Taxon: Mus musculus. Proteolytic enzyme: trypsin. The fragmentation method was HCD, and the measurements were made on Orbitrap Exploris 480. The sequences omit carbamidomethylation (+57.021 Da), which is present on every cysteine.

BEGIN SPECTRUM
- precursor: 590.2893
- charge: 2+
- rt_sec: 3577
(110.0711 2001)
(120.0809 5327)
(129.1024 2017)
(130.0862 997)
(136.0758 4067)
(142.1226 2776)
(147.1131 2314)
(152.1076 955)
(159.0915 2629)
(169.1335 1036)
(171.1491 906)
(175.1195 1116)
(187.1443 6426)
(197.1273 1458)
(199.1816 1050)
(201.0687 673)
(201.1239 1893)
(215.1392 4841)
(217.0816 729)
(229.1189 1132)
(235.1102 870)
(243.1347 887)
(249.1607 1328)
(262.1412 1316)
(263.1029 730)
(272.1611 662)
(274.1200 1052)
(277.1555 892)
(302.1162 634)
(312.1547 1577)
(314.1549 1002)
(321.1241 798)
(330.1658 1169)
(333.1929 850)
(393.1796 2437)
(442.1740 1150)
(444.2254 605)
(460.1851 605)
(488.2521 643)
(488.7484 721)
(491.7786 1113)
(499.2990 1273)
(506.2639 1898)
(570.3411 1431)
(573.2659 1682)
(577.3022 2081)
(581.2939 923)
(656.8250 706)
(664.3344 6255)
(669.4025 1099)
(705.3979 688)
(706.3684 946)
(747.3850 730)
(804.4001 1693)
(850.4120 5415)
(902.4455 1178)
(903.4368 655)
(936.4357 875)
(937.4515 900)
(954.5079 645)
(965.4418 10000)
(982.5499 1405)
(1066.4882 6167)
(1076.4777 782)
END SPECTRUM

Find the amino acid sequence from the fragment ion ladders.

Neutral precursor mass: 1178.564 Da, from m/z 590.2893 at charge 2+.

The y series goes from the C-terminus, and its starting value is water plus a proton (19.018):
y1 147.1131: +128.0953 = K
y2 262.1412: +115.0281 = D
y3 393.1796: +131.0384 = M
y4 506.2639: +113.0843 = L/I
y5 577.3022: +71.0383 = A
y6 664.3344: +87.0322 = S
y7 850.4120: +186.0776 = W
y8 965.4418: +115.0298 = D
y9 1066.4882: +101.0464 = T
Mass difference, last y ion to MH+: 113.08 = L/I

Stepping through the b ions from the N-terminus, beginning from a proton (1.007):
b2 215.1392: +214.1319 = tentatively L/I + T, order unknown
b3 330.1658: +115.0266 = D

The peptide in the match is LTDWSALMDK, at 1178.564 Da by calculation. These steps cannot tell L from I.

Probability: 99%
Peaks accounted for:
ion	m/z
y8	965.4418
a2	187.1443
y6	664.3344
y9	1066.4882
y7	850.4120
b2	215.1392
imm W	159.0915
y3	393.1796
y1	147.1131
y5	577.3022
y1-H2O	129.1024
y4	506.2639
b3-H2O	312.1547
b2-H2O	197.1273
y2	262.1412
b3	330.1658
int(WS)	274.1200
y1-NH3	130.0862
int(TD)	217.0816
int(SAL)	272.1611
y4-H2O	488.2521
int(DW)	302.1162
int(DWSA)	460.1851